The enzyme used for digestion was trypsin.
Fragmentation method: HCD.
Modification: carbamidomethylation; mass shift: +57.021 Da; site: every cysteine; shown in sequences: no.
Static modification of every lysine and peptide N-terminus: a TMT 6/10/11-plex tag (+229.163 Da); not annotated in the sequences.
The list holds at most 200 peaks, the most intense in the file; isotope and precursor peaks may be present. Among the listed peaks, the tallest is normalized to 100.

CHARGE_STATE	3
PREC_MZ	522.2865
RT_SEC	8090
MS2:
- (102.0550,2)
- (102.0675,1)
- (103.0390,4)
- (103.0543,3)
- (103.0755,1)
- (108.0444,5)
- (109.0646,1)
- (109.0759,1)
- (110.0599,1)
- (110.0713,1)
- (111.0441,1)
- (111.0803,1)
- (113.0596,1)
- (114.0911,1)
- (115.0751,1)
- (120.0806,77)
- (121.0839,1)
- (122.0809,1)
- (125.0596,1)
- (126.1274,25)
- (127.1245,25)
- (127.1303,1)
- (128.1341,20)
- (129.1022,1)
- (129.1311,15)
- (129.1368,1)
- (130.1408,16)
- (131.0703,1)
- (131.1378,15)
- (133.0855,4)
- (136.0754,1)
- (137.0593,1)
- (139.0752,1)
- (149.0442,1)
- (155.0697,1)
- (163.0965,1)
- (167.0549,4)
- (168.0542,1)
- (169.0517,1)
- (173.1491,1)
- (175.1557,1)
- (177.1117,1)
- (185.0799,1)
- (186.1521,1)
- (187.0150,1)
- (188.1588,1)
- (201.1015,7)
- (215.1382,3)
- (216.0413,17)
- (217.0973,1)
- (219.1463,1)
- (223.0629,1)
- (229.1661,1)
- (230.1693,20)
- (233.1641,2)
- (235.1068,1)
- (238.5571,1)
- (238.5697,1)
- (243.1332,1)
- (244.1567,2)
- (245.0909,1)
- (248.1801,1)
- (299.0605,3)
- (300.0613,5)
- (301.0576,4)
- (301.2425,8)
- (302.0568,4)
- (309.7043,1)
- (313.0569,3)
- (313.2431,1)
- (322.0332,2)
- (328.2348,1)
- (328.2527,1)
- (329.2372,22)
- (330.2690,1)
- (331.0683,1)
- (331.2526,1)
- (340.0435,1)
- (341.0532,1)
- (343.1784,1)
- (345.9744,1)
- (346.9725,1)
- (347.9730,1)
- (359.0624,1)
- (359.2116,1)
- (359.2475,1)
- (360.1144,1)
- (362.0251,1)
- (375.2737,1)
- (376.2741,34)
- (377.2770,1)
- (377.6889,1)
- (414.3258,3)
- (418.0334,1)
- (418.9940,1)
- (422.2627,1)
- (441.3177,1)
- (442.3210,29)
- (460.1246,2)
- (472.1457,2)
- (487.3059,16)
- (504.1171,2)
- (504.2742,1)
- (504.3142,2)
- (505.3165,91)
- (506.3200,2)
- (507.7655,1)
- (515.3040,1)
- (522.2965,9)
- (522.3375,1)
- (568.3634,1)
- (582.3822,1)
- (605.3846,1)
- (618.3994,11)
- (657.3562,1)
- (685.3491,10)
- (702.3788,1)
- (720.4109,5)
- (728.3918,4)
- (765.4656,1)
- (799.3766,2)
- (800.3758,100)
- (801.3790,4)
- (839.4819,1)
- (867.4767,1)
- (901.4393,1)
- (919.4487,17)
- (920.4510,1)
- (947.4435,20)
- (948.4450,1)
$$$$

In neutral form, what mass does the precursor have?
With 1.00728 as the proton mass, (m/z − 1.00728) × 3 = 1563.838 Da.

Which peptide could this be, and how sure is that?
VIY(ph)DFIEK [99%]

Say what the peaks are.
| m/z | ion |
|---|---|
| 376.2741 | y1 |
| 505.3165 | y2 |
| 618.3994 | y3 |
| 309.7043 | y3^2 |
| 765.4656 | y4 |
| 329.2372 | b1 |
| 442.3210 | b2 |
| 685.3491 | b3 |
| 800.3758 | b4 |
| 947.4435 | b5 |
| 359.2475 | y1-NH3 |
| 487.3059 | y2-H2O |
| 244.1567 | y2-H2O^2 |
| 301.2425 | a1 |
| 414.3258 | a2 |
| 657.3562 | a3 |
| 919.4487 | a5 |
| 215.1382 | int IE-CO |
| 243.1332 | int IE |
| 331.0683 | int Y(ph)D-CO |
| 359.0624 | int Y(ph)D |
| 472.1457 | int IY(ph)D |
| 102.0550 | Imm-E |
| 120.0806 | Imm-F |
| 136.0754 | Imm-Y |
| 216.0413 | Imm-Y(ph) |
| 230.1693 | tag ion |
| 126.1274 | reporter |
| 127.1245 | reporter |
| 127.1303 | reporter |
| 128.1341 | reporter |
| 129.1311 | reporter |
| 129.1368 | reporter |
| 130.1408 | reporter |
| 131.1378 | reporter |
| 121.0839 | Imm-F+i |
| 377.2770 | y1+i |
| 506.3200 | y2+i |
| 801.3790 | b4+i |
| 920.4510 | a5+i |
| 948.4450 | b5+i |

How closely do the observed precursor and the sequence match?
Since the calculated m/z is 522.2858, the error works out to +1.4 ppm.

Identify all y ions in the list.
y1, y2, y3 and y4.

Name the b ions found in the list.
b1, b2, b3, b4 and b5.